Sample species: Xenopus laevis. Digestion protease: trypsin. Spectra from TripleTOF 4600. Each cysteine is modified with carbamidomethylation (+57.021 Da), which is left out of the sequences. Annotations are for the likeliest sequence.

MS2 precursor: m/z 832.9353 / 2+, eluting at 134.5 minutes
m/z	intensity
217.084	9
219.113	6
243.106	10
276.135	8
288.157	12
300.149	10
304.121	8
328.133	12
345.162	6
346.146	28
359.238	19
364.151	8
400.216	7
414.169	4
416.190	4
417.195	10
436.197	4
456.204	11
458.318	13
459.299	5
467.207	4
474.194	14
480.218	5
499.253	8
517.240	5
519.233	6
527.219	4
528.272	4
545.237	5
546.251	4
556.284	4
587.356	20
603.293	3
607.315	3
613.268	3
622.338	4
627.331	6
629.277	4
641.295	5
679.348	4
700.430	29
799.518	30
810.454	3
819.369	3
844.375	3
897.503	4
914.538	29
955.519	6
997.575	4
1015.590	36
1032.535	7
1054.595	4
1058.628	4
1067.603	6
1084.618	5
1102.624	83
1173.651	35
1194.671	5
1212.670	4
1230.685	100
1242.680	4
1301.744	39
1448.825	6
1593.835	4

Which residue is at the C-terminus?
R (arginine).

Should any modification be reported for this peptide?
No, none to report.

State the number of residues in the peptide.
Residues: 16.

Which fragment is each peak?
359.238 (y3 +ALR) | 458.318 (y4 +V) | 587.356 (y5 +E) | 700.430 (y6 +L) | 799.518 (y7 +V) | 914.538 (y8 +D) | 1015.590 (y9 +T) | 1102.624 (y10 +S) | 1173.651 (y11 +A) | 1230.685 (y12 +G) | 217.084 (b2 +ES) | 364.151 (b3 +F) | 897.503 (y8-NH3) | 997.575 (y9-H2O) | 1084.618 (y10-H2O) | 1212.670 (y12-H2O) | 607.315 (y12-NH3++) | 346.146 (b3-H2O) | 474.194 (b5-H2O) | 545.237 (b6-H2O) | 219.113 (int(FA)) | 276.135 (int(FAG))

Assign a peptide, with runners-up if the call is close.
ESFAGASTDVLEVALR - 0.99

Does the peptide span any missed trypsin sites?
The peptide contains none.

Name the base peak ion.
m/z 1230.685 is identified as y12, representing the last 12 residues (GASTDVLEVALR), charge 1+.

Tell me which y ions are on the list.
y3, y4, y5, y6, y7, y8, y9, y10, y11 and y12.

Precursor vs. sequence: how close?
Calculated m/z 832.9281 implies an error of +8.6 ppm.